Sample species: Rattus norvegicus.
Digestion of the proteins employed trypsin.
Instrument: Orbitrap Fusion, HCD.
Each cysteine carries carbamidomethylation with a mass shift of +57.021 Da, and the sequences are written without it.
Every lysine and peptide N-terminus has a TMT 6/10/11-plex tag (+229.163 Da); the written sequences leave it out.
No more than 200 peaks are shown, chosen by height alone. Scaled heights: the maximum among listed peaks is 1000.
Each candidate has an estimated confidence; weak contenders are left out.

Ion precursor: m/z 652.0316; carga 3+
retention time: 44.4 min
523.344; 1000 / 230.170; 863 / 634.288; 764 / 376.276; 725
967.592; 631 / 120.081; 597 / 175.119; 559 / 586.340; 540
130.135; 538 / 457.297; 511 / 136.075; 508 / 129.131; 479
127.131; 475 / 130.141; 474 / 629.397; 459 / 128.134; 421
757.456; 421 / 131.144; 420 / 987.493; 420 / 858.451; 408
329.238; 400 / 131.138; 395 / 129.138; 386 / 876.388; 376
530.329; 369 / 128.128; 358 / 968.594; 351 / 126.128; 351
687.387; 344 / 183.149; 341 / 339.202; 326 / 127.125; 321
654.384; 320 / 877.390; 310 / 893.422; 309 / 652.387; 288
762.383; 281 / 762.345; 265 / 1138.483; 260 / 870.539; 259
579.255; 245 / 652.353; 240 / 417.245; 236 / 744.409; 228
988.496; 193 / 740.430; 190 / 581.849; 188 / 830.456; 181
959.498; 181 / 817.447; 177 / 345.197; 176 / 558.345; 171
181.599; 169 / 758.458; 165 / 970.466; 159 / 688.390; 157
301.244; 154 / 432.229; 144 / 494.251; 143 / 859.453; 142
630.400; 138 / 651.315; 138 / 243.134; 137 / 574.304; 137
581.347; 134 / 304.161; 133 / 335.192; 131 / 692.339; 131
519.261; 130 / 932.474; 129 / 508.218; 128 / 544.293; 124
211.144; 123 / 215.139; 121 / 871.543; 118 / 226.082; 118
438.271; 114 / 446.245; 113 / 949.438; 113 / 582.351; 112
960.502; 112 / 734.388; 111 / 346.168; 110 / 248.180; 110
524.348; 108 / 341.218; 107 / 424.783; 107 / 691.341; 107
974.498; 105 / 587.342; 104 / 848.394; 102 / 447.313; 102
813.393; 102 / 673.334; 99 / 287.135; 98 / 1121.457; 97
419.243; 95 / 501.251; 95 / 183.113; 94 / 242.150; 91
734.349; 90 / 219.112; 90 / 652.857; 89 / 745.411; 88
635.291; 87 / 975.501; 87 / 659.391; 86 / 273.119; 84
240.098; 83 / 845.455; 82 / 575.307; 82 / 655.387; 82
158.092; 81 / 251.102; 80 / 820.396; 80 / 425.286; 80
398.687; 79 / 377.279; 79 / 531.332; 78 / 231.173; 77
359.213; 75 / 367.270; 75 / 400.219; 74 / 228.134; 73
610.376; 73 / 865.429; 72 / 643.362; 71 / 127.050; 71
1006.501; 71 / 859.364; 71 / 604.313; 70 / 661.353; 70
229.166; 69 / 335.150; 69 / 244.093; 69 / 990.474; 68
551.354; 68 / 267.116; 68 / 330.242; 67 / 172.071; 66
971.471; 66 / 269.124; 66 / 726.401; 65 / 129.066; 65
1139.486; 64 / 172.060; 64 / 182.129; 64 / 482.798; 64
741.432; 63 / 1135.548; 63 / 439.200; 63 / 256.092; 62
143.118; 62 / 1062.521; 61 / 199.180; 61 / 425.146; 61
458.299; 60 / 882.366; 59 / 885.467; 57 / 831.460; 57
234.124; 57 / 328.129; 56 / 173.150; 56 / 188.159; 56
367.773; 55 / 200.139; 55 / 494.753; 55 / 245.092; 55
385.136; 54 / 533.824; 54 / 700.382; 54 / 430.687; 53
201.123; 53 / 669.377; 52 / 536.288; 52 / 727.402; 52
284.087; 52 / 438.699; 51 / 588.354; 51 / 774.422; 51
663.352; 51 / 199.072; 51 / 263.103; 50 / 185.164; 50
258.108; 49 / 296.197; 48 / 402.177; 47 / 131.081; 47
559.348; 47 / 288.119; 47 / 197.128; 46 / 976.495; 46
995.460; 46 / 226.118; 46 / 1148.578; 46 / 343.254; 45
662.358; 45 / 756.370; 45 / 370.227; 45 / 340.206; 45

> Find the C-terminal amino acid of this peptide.
The residue is arginine (R).

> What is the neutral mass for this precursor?
From (m/z − 1.00728) × 3 we get 1953.073 Da.

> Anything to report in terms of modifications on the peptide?
No, none.

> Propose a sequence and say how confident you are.
VQETGNEPLQVLIER [almost certain]

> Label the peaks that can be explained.
175.119 is y(1) +R; 304.161 is y(2) +E; 417.245 is y(3) +I; 530.329 is y(4) +L; 629.397 is y(5) +V; 757.456 is y(6) +Q; 870.539 is y(7) +L; 967.592 is y(8) +P; 329.238 is b(1) +V; 457.297 is b(2) +Q; 586.340 is b(3) +E; 687.387 is b(4) +T; 744.409 is b(5) +G; 858.451 is b(6) +N; 987.493 is b(7) +E; 158.092 is y(1)-17; 287.135 is y(2)-17; 400.219 is y(3)-17; 740.430 is y(6)-17; 370.227 is y(6)-18^2; 669.377 is b(4)-18; 726.401 is b(5)-18; 970.466 is b(7)-17; 301.244 is a(1); 558.345 is a(3); 659.391 is a(4); 830.456 is a(6); 959.498 is a(7); 273.119 is internal-TGN; 288.119 is internal-ETG; 339.202 is internal-PLQ; 341.218 is internal-LQV; 438.271 is internal-PLQV; 551.354 is internal-PLQVL; 230.170 is cleaved tag; 126.128 is reporter; 127.125 is reporter; 127.131 is reporter; 128.128 is reporter; 128.134 is reporter; 129.131 is reporter; 129.138 is reporter; 130.135 is reporter; 130.141 is reporter; 131.138 is reporter; 131.144 is reporter; 231.173 is cleaved tag 13C; 330.242 is b(1) 13C; 340.206 is internal-PLQ 13C; 458.299 is b(2) 13C; 531.332 is y(4) 13C; 559.348 is a(3) 13C; 587.342 is b(3) 13C; 630.400 is y(5) 13C; 688.390 is b(4) 13C; 727.402 is b(5)-18 13C; 741.432 is y(6)-17 13C; 745.411 is b(5) 13C; 758.458 is y(6) 13C; 831.460 is a(6) 13C; 859.453 is b(6) 13C; 871.543 is y(7) 13C; 960.502 is a(7) 13C; 968.594 is y(8) 13C; 971.471 is b(7)-17 13C; 988.496 is b(7) 13C